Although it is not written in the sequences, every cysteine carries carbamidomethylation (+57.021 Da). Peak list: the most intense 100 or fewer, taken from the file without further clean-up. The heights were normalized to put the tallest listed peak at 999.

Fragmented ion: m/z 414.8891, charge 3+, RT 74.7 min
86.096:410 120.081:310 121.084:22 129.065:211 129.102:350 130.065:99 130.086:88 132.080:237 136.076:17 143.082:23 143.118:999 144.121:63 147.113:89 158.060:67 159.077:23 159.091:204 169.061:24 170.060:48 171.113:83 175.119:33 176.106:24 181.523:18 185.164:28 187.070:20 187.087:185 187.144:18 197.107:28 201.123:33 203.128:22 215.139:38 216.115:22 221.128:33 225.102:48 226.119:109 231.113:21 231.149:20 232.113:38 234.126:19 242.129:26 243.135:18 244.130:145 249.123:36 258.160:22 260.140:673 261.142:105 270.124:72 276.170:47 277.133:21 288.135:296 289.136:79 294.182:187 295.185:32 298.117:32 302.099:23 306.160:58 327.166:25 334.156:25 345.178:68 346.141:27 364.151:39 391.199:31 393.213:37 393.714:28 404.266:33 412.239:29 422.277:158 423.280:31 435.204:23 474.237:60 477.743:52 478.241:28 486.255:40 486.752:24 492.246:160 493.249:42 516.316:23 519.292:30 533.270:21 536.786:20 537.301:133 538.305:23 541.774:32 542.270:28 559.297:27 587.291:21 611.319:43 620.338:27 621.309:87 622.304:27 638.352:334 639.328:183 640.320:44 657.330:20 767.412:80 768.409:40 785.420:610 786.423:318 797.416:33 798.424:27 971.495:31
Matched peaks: 147.113 [y_1 +K], 294.182 [y_2 +F], 422.277 [y_3 +K], 537.301 [y_4 +D], 638.352 [y_5 +T], 785.420 [y_6 +F], 393.213 [y_6^2], 971.495 [y_7 +W], 486.255 [y_7^2], 536.786 [y_8^2 +T], 171.113 [b_2 +GL], 129.102 [y_1-18], 130.086 [y_1-17], 276.170 [y_2-18], 404.266 [y_3-18], 203.128 [y_3-17^2], 519.292 [y_4-18], 620.338 [y_5-18], 767.412 [y_6-18], 477.743 [y_7-17^2], 587.291 [b_5-18], 143.118 [a_2], 187.144 [int. LT-28], 215.139 [int. LT], 221.128 [int. FT-28], 231.113 [int. FT-18], 244.130 [int. DK], 249.123 [int. FT], 260.140 [int. TW-28], 270.124 [int. TW-18], 288.135 [int. TW], 306.160 [int. WF-28], 327.166 [int. TDK-18], 334.156 [int. WF], 345.178 [int. TDK], 346.141 [int. FTD-18], 364.151 [int. FTD], 391.199 [int. DKF], 435.204 [int. TWF], 492.246 [int. FTDK], 86.096 [immonium L/I], 120.081 [immonium F], 159.091 [immonium W], 121.084 [immonium F iso1], 144.121 [a_2 iso1], 261.142 [int. TW-28 iso1], 289.136 [int. TW iso1], 295.185 [y_2 iso1], 393.714 [y_6^2 iso1], 423.280 [y_3 iso1], 478.241 [y_7-17^2 iso1], 486.752 [y_7^2 iso1], 493.249 [int. FTDK iso1], 538.305 [y_4 iso1], 768.409 [y_6-18 iso1], 786.423 [y_6 iso1]
Best hit: GLTWFTDKFK, high, 99%
Explained intensity: 76%
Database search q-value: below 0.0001
Protein's organism: Pisum sativum
Measured neutral mass: 1241.645 Da
Order not shown by the fragments: G1-L2

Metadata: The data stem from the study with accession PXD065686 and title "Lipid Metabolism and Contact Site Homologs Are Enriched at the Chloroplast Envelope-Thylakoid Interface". Taxonomy: Lathyrus oleraceus. Sample conditions: material: chloroplast membrane fraction; extract: sucrose gradient membrane fraction, in-gel tryptic digest. Protease: trypsin. MS/MS acquired on Orbitrap Eclipse.